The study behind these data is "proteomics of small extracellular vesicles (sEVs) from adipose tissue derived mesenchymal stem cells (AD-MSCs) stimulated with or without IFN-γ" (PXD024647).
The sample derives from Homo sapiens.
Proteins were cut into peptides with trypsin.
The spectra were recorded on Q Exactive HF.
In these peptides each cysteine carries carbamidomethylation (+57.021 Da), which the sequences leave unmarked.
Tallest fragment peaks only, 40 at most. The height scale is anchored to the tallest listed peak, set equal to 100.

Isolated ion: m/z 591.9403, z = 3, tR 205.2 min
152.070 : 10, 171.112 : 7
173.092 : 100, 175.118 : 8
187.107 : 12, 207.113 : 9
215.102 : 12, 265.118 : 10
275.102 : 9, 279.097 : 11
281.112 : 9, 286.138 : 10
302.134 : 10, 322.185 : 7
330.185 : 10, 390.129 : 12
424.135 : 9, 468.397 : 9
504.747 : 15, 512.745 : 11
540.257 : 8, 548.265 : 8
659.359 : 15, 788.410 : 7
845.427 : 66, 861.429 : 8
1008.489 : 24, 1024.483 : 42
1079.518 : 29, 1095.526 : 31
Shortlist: no reliable match